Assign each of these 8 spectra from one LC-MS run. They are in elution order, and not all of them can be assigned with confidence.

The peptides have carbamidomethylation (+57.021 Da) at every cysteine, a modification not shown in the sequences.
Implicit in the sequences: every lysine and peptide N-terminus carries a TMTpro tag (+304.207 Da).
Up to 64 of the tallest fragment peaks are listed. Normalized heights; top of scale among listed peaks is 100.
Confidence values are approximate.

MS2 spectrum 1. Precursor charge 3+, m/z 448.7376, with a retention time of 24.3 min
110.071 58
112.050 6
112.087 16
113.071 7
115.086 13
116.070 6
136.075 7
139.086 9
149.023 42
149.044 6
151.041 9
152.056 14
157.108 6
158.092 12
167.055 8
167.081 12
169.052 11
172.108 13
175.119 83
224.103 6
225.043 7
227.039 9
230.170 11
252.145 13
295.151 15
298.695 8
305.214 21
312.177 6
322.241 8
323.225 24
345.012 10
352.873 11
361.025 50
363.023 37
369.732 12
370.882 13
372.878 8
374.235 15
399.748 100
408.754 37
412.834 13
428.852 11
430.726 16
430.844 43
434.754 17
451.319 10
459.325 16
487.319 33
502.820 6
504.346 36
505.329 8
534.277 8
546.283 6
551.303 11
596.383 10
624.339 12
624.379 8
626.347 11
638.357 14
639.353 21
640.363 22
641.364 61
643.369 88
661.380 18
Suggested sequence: no reliable match

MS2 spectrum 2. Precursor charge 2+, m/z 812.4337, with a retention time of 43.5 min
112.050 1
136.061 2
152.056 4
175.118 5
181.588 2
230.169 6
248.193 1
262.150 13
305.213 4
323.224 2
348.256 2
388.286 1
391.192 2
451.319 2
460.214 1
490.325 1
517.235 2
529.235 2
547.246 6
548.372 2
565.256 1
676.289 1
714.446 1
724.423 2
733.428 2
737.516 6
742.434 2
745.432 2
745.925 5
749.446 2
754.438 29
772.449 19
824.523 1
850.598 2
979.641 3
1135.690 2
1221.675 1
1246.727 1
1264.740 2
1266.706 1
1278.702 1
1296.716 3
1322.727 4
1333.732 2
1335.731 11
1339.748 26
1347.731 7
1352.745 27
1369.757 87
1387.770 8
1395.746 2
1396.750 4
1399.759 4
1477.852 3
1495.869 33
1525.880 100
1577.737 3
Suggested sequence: KLESS[Phospho]ESR
Confidence: 80%
Runners-up: KLES[Phospho]SESR, probability 10%
The peaks do not settle the modification site.
Protein match: Prelamin-A/C (Lmna, P48678)
Explained peaks (first sequence):
175.118  y(1)
262.150  y(2)
305.213  tag ion
391.192  y(3)
460.214  y(4)-H3PO4
547.246  y(5)-H3PO4
676.289  y(6)-H3PO4
737.516  b(1)
850.598  b(2)
979.641  b(3)
1135.690  b(5)-H3PO4
1264.740  b(6)-H3PO4

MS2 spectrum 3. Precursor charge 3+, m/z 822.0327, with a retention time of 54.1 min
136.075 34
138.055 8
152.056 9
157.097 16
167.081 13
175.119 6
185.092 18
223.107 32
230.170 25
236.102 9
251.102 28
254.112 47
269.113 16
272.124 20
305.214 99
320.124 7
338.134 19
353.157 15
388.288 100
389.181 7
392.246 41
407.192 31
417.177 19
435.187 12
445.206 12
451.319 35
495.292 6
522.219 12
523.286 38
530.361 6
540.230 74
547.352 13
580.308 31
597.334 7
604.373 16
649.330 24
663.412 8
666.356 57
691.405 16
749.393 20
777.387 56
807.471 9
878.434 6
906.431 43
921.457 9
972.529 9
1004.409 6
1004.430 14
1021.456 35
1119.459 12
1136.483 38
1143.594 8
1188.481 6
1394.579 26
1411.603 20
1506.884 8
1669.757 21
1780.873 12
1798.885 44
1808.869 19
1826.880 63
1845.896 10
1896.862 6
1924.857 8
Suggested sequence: SMGS[Phospho]QEDDSGNKPSSYS
Confidence: 99%
Runners-up: none
Molecular formula: C85[13C]14H157N22[15N]4O42PS; Calculated mass: 2463.0758 Da; Protein match: COP9 signalosome complex subunit 3 (Cops3, O88543)
Explained peaks:
136.075  immonium Y
157.097  int. PS-CO
167.081  int. PS-H2O
185.092  int. PS
251.102  y(2)-H2O
254.112  int. PSS-H2O
269.113  y(2)
272.124  int. PSS
305.214  tag ion
338.134  y(3)-H2O
392.246  b(1)
435.187  int. PSSY
495.292  a(2)
522.219  y(5)-H2O
523.286  b(2)
530.361  int. KP
540.230  y(5)
547.352  int. NK
580.308  b(3)
604.373  int. GNK
649.330  b(4)-H3PO4
691.405  int. SGNK
777.387  b(5)-H3PO4
906.431  b(6)-H3PO4
972.529  y(6)
1004.409  b(6)
1021.456  b(7)-H3PO4
1136.483  b(8)-H3PO4
1143.594  y(8)
1394.579  b(11)-H3PO4
1826.880  b(12)-H3PO4
1896.862  a(12)
1924.857  b(12)

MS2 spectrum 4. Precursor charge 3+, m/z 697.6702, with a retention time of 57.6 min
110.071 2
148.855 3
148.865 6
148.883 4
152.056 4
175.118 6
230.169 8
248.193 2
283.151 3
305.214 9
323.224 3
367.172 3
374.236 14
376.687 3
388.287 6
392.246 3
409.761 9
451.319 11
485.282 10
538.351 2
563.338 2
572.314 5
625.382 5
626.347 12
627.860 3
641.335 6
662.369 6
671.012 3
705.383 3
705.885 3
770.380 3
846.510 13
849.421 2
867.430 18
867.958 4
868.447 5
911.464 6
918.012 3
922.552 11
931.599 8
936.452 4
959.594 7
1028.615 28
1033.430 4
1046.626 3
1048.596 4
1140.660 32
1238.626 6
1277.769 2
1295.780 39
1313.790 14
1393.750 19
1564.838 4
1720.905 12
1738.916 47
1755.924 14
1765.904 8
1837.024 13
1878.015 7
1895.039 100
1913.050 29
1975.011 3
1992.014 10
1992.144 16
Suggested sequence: RVTNAIS[Phospho]PES[Phospho]SPGVGR
Confidence: 90%
Runners-up: RVTNAIS[Phospho]PESS[Phospho]PGVGR, probability 10%
The peaks do not settle the modification site.
Molecular formula: C75[13C]7H142N24[15N]2O33P2; Calculated mass: 2089.9883 Da; Protein match: Pericentriolar material 1 protein (Pcm1, Q9R0L6)
Explained peaks (first sequence):
175.118  y(1)
305.214  tag ion
485.282  y(5)
563.338  b(8)-H3PO4²⁺
572.314  y(6)
627.860  b(9)-H3PO4²⁺
641.335  y(7)-H3PO4
770.380  y(8)-H3PO4
846.510  b(5)
867.430  y(9)-H3PO4
931.599  a(6)
959.594  b(6)
1028.615  b(7)-H3PO4

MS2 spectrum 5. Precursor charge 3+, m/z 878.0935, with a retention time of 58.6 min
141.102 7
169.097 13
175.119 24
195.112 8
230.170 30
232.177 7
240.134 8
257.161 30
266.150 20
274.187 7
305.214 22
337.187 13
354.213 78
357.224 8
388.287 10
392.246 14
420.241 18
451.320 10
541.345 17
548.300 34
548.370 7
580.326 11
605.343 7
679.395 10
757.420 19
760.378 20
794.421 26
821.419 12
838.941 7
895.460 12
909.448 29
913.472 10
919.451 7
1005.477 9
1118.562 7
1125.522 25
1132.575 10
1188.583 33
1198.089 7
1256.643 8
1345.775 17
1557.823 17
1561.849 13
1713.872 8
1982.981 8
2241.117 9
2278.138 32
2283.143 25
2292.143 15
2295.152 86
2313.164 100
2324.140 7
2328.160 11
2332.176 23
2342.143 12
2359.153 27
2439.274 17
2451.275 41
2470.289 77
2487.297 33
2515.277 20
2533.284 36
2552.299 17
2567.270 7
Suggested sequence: STSVDDTDKSS[Phospho]SEAIM[Oxidation]VR
Confidence: 70%
Runners-up: STSVDDTDKS[Phospho]SSEAIM[Oxidation]VR, probability 25%
The peaks do not settle the modification site.
Protein match: Cordon-bleu protein-like 1 (Cobll1, Q3UMF0)
Explained peaks (first sequence):
175.119  y(1)
257.161  y(2)-NH3
274.187  y(2)
305.214  tag ion
357.224  y(3)-CH4SO
392.246  b(1)
541.345  y(5)-CH4SO
580.326  b(3)
605.343  y(5)
679.395  b(4)
757.420  y(7)-CH4SO
794.421  b(5)
821.419  y(7)
909.448  b(6)
1125.522  b(8)
1557.823  b(9)
1713.872  b(11)-H3PO4

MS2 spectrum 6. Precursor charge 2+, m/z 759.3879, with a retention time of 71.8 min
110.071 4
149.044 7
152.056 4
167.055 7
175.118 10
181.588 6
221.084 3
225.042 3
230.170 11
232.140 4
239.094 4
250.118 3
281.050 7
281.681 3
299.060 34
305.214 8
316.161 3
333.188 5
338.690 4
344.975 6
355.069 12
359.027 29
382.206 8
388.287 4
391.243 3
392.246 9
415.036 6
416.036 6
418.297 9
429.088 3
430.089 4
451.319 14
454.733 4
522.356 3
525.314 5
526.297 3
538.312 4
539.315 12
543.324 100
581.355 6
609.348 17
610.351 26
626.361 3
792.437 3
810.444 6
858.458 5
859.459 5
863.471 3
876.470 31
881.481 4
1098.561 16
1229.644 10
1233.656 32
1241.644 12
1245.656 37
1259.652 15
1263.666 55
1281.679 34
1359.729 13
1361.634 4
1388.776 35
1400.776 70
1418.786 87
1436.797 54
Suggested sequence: SFAPST[Phospho]PLTGR
Confidence: 80%
Runners-up: SFAPS[Phospho]TPLTGR, probability 15%
The peaks do not settle the modification site.
Protein match: Retinoblastoma-like protein 1 (Rbl1, Q64701)
Explained peaks (first sequence):
175.118  y(1)
232.140  y(2)
305.214  tag ion
316.161  y(3)-NH3
333.188  y(3)
392.246  b(1)
525.314  y(5)-H2O
526.297  y(5)-NH3
539.315  b(2)
543.324  y(5)
610.351  b(3)
626.361  y(6)-H3PO4
810.444  y(8)-H3PO4
881.481  y(9)-H3PO4

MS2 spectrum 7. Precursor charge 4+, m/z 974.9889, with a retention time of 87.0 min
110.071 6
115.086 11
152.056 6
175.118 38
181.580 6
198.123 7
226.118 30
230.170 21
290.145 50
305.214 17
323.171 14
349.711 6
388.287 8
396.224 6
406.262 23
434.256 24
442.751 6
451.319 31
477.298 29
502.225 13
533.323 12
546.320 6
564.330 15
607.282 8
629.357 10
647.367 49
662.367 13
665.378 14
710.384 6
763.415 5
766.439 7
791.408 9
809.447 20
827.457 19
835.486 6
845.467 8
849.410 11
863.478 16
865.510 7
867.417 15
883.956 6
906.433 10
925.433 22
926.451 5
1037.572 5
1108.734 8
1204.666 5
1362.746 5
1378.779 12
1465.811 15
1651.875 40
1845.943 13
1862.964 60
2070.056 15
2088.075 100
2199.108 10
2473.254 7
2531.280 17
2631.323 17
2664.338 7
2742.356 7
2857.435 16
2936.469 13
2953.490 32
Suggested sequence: TASTPTPPQT[Phospho]GGSLEPQPNGESPQVAVIIRPDDR
Confidence: 45%
Runners-up: TASTPT[Phospho]PPQTGGSLEPQPNGESPQVAVIIRPDDR, probability 20%; TASTPTPPQTGGS[Phospho]LEPQPNGESPQVAVIIRPDDR, probability 15%
The peaks do not settle the modification site.
Protein match: Eukaryotic translation initiation factor 4 gamma 1 (Eif4g1, Q6NZJ6)
Explained peaks (first sequence):
175.118  y(1)
198.123  int. PQ-CO
226.118  int. PQ
290.145  y(2)
305.214  tag ion
323.171  int. PPQ
396.224  int. PQVA
406.262  b(1)
442.751  y(7)²⁺
477.298  b(2)
502.225  y(4)
546.320  b(3)-H2O
564.330  b(3)
647.367  b(4)-H2O
665.378  b(4)
835.486  a(6)
845.467  b(6)-H2O
863.478  b(6)
1037.572  y(9)-NH3
1378.779  y(12)
1465.811  y(13)
1651.875  y(15)
1845.943  y(17)-NH3
1862.964  y(17)
2070.056  y(19)-H2O
2088.075  y(19)
2199.108  y(20)-H2O
2531.280  y(24)
2742.356  y(26)-H3PO4
2936.469  y(28)-H3PO4

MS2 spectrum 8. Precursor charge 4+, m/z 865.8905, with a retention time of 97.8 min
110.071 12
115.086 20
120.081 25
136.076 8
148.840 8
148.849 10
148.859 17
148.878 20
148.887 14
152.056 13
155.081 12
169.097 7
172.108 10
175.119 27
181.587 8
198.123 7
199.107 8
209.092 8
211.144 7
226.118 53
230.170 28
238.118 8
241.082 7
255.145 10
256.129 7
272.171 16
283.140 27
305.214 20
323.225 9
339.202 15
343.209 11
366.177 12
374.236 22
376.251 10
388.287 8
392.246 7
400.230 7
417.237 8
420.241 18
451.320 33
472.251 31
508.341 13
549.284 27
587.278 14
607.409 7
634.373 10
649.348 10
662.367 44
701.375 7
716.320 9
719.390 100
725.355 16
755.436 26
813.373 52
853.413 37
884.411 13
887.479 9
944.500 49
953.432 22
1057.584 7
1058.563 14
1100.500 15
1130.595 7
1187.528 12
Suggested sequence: DELGPQLLTPGQM[Oxidation]GDSSESFS[Phospho]APEDEAPR
Confidence: 98%
Runners-up: none
Molecular formula: C136[13C]7H224N35[15N]2O58PS; Calculated mass: 3459.5350 Da; Protein match: Phosphatase and actin regulator (Phactr2, Q91VK6)
Explained peaks:
120.081  immonium F
155.081  int. GP
169.097  int. AP
172.108  y(3)²⁺
175.119  y(1)
198.123  int. PQ-CO
199.107  int. TP
226.118  int. PQ
238.118  int. TPG-H2O
255.145  y(2)-NH3
256.129  int. TPG
272.171  y(2)
283.140  int. GPQ
305.214  tag ion
339.202  int. PQL
343.209  y(3)
392.246  a(1)
420.241  b(1)
472.251  y(4)
549.284  b(2)
587.278  y(5)
634.373  a(3)
662.367  b(3)
701.375  b(4)-H2O
716.320  y(6)
719.390  b(4)
813.373  y(7)
884.411  y(8)
944.500  b(6)
953.432  y(9)-H3PO4
1057.584  b(7)
1100.500  y(10)-H3PO4
1187.528  y(11)-H3PO4

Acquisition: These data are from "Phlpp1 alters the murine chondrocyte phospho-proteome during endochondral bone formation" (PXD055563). Species sampled: Mus musculus. Experimental condition: material: chondrocytes; extract: phosphopeptide enriched (Fe-NTA); fraction: 12. Enzymatic digestion was performed using trypsin. Instrument: Orbitrap Fusion Lumos.